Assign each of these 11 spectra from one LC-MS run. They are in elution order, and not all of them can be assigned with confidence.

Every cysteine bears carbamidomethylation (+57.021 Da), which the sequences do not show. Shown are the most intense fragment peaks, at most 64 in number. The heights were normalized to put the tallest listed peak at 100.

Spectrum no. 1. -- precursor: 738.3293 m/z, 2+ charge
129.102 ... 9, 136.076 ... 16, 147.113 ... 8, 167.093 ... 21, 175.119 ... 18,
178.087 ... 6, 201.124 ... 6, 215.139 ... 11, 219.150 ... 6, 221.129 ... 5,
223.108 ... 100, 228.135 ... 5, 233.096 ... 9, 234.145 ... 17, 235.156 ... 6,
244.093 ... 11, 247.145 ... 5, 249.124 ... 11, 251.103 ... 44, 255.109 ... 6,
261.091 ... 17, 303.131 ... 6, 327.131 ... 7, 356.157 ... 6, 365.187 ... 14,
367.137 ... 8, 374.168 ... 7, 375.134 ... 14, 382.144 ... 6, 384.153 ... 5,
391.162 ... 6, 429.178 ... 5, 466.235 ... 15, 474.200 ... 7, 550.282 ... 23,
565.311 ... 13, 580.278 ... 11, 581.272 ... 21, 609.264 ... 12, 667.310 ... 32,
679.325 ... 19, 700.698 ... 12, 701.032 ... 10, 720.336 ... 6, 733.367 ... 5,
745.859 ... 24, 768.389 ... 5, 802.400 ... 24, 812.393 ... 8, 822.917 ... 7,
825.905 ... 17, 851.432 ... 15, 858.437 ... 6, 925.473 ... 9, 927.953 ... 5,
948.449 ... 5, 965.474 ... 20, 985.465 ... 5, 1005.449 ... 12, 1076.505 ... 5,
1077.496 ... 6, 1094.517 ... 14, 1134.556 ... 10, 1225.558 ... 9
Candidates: {"SYMENLASNTMSK": "95%"}
Elemental formula: C60H98N16O23S2
Error: +0.6 ppm
Measured neutral mass: 1474.644 Da
Peak annotations: 129.102 y1-H2O, 136.076 Imm-Y, 147.113 y1, 223.108 a2, 228.135 internal NL, 233.096 b2-H2O, 234.145 y2, 244.093 internal EN, 251.103 b2, 261.091 internal ME, 303.131 internal SNT, 365.187 y3, 374.168 internal ASNT, 375.134 internal MEN, 382.144 b3, 466.235 y4, 580.278 y5, 667.310 y6, 720.336 y7-H2O, 851.432 y8, 948.449 y9-NH3, 965.474 y9, 1076.505 y10-H2O, 1077.496 y10-NH3, 1094.517 y10, 1225.558 y11

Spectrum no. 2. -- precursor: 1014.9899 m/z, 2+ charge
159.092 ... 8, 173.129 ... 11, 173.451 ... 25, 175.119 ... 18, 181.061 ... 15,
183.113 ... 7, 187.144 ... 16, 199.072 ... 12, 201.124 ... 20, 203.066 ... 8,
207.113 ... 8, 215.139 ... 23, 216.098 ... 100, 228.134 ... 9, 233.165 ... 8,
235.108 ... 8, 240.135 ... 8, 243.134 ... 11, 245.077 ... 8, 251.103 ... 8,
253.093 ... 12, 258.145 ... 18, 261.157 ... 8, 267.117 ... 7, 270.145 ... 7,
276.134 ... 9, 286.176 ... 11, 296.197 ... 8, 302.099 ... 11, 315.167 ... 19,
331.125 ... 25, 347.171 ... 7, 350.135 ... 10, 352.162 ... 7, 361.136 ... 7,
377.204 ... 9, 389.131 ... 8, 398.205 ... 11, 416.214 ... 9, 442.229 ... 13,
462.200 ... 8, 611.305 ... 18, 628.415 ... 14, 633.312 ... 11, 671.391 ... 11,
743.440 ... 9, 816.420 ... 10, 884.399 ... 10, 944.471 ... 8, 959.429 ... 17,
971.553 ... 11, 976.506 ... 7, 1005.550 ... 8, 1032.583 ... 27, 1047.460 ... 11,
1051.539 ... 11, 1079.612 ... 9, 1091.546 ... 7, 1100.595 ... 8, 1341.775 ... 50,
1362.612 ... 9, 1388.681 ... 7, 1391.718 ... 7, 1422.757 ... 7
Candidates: not identified
Measured neutral mass: 2027.965 Da

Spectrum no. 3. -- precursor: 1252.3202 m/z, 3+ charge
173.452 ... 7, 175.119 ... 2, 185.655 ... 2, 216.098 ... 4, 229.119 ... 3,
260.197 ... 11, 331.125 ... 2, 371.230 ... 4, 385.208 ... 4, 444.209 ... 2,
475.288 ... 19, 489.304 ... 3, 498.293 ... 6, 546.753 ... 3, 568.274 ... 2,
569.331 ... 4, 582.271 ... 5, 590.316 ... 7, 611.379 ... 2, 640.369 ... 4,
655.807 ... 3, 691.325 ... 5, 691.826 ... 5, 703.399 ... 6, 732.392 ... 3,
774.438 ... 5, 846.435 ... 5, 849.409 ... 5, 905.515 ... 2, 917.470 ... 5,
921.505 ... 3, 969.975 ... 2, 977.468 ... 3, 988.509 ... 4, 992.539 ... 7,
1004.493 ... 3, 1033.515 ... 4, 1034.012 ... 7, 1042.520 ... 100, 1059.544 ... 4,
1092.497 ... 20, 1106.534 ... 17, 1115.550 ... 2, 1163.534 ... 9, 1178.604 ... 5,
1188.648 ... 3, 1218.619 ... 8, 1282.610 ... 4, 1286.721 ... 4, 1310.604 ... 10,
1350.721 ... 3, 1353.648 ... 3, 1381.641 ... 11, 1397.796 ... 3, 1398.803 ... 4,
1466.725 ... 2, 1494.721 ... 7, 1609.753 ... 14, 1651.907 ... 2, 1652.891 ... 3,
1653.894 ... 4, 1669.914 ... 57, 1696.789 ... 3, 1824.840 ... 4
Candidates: not identified
Measured neutral mass: 3753.939 Da

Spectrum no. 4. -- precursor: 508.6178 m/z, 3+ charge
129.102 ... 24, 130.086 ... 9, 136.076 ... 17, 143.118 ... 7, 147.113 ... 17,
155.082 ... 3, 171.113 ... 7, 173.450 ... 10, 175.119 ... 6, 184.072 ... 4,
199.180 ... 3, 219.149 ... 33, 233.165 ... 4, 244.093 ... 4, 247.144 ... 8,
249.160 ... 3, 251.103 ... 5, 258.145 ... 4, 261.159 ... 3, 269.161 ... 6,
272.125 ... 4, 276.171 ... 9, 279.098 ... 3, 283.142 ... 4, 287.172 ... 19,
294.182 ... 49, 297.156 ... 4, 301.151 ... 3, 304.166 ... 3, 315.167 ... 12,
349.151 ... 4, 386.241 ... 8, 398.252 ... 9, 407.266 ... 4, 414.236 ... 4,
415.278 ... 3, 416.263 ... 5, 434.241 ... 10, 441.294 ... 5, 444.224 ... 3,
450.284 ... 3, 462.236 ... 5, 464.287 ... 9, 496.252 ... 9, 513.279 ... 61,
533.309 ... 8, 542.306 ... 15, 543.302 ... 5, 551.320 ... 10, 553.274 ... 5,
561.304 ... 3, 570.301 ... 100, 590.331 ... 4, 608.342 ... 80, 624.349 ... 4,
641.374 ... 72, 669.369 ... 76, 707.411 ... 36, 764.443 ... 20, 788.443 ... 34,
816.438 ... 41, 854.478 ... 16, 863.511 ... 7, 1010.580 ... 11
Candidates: none found
Measured neutral mass: 1522.832 Da
Some peaks fit a peptide that may have been co-isolated: RLGADGVFVGSGIFK, 3+, precursor 508.29. Ions: 147.113 y1, 294.182 y2, 398.252 b4, 407.266 y3, 464.287 y4, 513.279 b5, 551.320 y5, 570.301 b6, 608.342 y6, 669.369 b7, 707.411 y7, 816.438 b8, 854.478 y8

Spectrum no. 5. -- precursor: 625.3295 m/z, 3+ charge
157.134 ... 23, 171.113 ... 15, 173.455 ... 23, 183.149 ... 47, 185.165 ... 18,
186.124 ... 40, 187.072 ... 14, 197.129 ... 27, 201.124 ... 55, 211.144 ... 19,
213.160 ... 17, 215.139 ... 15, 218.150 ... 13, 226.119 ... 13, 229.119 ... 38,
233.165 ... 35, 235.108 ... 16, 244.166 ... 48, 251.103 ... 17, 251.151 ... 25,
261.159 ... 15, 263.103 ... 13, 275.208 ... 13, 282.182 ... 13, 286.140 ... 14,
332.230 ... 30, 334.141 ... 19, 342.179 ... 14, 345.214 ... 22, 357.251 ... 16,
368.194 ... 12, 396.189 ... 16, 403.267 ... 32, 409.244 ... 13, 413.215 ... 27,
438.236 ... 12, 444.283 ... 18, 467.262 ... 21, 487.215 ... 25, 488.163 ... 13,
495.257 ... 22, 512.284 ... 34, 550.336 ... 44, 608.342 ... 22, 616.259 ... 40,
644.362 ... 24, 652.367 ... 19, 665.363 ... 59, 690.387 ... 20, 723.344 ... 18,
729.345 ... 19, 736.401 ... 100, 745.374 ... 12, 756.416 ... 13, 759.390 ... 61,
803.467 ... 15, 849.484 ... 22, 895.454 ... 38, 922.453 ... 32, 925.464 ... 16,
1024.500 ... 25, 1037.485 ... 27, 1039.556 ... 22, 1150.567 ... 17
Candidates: no reliable match
Measured neutral mass: 1872.967 Da

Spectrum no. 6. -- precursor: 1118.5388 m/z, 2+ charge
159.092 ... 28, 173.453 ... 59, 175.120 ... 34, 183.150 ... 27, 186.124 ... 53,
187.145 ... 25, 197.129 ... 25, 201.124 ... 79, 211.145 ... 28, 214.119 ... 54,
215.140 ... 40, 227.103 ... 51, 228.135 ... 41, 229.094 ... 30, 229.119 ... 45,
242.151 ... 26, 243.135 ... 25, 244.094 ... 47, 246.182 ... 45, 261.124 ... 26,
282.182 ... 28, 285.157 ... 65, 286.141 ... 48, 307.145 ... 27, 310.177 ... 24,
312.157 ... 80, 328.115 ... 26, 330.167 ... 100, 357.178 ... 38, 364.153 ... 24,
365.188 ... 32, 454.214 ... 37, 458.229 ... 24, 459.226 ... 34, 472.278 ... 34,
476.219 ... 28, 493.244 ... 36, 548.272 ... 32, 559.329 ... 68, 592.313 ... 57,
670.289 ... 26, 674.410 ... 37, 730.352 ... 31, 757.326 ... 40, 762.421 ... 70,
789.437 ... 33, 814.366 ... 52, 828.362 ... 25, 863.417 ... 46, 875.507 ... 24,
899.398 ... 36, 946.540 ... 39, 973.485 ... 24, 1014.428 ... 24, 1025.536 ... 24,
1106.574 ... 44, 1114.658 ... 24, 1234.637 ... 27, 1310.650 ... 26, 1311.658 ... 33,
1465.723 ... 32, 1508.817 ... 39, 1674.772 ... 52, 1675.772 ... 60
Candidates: no reliable match
Measured neutral mass: 2235.063 Da

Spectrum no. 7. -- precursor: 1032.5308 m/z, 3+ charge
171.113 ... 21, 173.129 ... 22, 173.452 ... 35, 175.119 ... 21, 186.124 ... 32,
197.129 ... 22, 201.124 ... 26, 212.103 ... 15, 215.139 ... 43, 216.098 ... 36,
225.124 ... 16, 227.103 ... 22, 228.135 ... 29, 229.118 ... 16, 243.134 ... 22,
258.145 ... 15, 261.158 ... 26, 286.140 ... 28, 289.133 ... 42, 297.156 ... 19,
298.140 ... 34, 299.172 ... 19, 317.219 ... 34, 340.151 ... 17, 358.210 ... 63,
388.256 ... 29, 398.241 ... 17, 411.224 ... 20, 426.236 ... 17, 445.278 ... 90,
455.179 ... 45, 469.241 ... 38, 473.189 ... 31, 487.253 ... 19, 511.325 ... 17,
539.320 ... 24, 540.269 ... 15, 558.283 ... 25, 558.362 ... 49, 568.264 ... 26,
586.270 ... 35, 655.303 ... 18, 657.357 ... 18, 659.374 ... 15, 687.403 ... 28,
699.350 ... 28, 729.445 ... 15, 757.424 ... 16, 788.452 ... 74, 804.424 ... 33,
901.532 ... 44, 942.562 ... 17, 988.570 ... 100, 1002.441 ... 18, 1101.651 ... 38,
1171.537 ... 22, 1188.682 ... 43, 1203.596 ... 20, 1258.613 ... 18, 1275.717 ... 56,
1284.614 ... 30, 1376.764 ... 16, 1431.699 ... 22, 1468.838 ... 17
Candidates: not identified
Measured neutral mass: 3094.571 Da

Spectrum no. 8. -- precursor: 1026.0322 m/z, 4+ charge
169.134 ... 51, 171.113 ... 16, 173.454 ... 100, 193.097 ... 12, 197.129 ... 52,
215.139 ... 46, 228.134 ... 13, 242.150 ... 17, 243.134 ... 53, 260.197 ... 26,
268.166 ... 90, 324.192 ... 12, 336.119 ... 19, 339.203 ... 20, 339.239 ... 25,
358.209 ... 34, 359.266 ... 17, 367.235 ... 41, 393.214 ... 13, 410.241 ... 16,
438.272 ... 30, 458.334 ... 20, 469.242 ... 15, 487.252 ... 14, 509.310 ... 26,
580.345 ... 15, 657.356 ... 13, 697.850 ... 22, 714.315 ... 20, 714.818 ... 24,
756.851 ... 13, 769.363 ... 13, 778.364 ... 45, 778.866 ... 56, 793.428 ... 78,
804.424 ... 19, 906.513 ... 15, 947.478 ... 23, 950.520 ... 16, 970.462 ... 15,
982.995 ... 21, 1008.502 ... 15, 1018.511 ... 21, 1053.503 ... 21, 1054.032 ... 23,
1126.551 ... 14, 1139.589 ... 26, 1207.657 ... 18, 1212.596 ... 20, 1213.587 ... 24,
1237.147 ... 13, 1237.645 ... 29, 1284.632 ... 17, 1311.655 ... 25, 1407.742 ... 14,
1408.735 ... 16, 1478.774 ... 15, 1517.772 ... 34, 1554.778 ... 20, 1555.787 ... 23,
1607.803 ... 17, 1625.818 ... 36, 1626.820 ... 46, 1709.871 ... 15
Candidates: unknown
Measured neutral mass: 4100.100 Da

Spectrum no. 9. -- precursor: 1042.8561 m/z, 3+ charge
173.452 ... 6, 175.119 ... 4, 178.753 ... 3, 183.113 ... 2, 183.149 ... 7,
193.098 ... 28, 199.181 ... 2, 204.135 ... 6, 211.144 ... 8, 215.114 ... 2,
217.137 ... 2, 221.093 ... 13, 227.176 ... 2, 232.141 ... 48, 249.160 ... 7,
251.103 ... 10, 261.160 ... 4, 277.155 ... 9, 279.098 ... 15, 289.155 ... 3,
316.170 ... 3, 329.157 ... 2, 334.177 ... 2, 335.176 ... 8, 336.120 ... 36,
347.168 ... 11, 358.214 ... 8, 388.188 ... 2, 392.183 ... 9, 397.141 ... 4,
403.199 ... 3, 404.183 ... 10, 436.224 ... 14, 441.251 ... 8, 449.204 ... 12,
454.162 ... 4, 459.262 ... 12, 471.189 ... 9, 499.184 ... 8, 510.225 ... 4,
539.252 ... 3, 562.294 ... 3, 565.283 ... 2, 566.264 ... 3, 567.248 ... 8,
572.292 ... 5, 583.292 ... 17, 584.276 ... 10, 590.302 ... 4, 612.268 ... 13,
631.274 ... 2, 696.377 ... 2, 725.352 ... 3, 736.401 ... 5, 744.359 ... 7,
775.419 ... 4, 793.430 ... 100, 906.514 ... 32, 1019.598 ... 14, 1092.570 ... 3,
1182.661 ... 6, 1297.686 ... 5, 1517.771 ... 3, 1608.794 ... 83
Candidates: no reliable match
Measured neutral mass: 3125.546 Da

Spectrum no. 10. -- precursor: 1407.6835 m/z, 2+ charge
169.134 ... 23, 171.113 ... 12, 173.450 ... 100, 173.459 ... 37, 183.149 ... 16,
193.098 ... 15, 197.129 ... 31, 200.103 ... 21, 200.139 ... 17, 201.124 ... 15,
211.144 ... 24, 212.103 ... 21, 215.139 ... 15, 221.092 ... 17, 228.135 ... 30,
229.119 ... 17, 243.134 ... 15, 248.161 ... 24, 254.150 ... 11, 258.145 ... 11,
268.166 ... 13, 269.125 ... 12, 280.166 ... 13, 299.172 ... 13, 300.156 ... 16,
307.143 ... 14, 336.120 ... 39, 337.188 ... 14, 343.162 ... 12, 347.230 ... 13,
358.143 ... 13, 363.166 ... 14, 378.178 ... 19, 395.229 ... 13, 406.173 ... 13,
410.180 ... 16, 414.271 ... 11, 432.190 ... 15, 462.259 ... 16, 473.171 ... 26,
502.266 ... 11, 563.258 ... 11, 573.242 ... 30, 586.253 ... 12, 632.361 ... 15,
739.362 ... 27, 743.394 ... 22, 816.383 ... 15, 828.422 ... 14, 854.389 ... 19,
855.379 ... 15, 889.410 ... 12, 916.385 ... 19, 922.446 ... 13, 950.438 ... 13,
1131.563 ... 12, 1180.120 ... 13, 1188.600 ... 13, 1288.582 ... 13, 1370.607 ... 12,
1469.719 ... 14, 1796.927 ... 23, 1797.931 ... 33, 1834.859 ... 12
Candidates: none found
Measured neutral mass: 2813.352 Da

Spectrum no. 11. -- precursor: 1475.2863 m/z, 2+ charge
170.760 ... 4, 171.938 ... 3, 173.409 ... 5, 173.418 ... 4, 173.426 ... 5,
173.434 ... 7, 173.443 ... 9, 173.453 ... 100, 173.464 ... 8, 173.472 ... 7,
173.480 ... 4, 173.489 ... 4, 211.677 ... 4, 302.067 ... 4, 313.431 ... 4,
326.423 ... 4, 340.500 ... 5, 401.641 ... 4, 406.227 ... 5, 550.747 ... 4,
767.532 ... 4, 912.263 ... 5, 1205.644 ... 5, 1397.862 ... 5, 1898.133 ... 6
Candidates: no peptide assigned
Measured neutral mass: 2948.558 Da

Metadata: Organism: Fusobacterium nucleatum subsp. nucleatum ATCC 23726. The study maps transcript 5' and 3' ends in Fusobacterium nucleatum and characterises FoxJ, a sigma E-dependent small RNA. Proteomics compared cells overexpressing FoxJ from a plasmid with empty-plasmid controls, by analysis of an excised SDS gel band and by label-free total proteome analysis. Recorded for this sample: strain: ATCC 23726; material: cells; genome: NZ_CP028109.1. Digestion of the proteins employed trypsin. Spectra were acquired by HCD fragmentation; the instrument was Orbitrap Fusion.